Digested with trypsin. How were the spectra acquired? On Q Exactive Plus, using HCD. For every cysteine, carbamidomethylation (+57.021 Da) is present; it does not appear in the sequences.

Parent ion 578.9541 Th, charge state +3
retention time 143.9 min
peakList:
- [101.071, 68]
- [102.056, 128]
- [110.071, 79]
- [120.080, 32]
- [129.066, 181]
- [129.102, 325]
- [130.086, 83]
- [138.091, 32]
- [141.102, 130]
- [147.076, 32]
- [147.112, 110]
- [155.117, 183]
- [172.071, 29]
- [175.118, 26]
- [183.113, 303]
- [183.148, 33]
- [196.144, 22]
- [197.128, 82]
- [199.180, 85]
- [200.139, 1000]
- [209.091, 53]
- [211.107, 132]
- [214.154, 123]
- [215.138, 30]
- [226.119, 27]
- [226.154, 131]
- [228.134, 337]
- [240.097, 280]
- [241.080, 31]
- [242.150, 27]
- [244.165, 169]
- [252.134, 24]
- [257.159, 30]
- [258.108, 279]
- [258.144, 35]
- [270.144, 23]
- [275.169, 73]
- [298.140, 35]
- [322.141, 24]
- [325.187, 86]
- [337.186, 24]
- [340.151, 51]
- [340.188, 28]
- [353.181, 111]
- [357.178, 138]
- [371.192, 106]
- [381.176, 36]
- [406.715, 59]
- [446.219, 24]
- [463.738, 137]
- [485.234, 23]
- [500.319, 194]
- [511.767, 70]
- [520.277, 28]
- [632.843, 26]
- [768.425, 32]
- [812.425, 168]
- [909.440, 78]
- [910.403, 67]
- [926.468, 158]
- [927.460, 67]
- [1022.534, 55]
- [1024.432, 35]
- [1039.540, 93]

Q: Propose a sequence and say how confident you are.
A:
#1 NLEQILNGGES(ph)PKQK | 99%

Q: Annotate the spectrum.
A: 101.07 (imm(Q)); 102.06 (imm(E)); 129.10 (y1-H2O); 130.09 (y1-NH3); 138.09 (y2^2); 147.11 (y1); 172.07 (NG internal); 200.14 (a2); 211.11 (b2-NH3); 226.15 (PK internal); 228.13 (b2); 240.10 (EQ-H2O internal); 242.15 (y4-NH3^2); 257.16 (y2-H2O); 258.11 (EQ internal); 258.14 (y2-NH3); 275.17 (y2); 340.15 (b3-NH3); 353.18 (LEQ-H2O internal); 357.18 (b3); 371.19 (LEQ internal); 406.72 (y8-H3PO4^2); 463.74 (y9-H3PO4^2); 485.23 (b4); 500.32 (y4); 520.28 (y10-H3PO4^2); 812.43 (y8-H3PO4); 910.40 (y8); 926.47 (y9-H3PO4); 1024.43 (y9); 1039.54 (y10-H3PO4)